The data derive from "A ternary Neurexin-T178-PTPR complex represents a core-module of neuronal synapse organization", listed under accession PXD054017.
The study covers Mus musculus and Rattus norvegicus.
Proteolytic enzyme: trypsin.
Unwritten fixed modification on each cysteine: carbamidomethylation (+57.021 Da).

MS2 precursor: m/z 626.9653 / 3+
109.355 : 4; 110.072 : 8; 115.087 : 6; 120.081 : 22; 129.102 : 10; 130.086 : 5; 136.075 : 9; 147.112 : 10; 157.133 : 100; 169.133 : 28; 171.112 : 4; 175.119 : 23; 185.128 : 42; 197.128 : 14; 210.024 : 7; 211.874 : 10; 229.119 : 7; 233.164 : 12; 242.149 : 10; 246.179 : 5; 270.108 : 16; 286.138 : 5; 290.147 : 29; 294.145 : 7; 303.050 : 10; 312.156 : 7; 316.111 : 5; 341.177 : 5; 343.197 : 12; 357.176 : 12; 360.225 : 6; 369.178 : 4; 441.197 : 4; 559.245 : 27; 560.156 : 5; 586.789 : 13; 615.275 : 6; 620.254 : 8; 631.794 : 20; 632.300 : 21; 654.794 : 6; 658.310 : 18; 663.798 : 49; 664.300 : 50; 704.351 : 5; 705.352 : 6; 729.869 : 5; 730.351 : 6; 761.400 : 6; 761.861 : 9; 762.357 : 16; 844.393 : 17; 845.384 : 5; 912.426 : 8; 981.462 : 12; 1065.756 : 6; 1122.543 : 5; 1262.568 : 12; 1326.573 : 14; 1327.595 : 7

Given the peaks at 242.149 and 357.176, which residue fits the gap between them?
Gap: 115.027 | Match: aspartate (D) | Residue mass: 115.027

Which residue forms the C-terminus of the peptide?
It is arginine (R).

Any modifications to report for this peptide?
Yes; oxidation on M9.

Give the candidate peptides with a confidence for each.
ALGDPVPTM[Oxidation]HWVGPDDR
Match confidence: almost certain

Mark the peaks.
{"imm. H": 110.072, "a2": 157.133, "int. PV-CO": 169.133, "int. LG": 171.112, "y1": 175.119, "b2": 185.128, "int. PV": 197.128, "b3": 242.149, "int. GDP": 270.108, "int. LGD": 286.138, "y2": 290.147, "int. DPV": 312.156, "b4": 357.176, "int. GDPV": 369.178, "y5": 559.245, "y10^2": 615.275, "y11-CH4SO^2": 631.794, "y11-CH4SO^2 13C": 632.300, "y11-H2O^2": 654.794, "y6": 658.310, "y11^2": 663.798, "y11^2 13C": 664.300, "y13^2": 761.861, "y13^2 13C": 762.357, "y7": 844.393, "y8": 981.462, "y11": 1326.573}

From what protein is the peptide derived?
Leucine-rich repeat and fibronectin type-III domain-containing protein 4 (Lrfn4, Q80XU8, Mus musculus), residues 304 to 320 (other genes whose proteins hold it: 1).

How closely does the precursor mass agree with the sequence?
With a calculated m/z of 626.9650, the error comes to +0.6 ppm.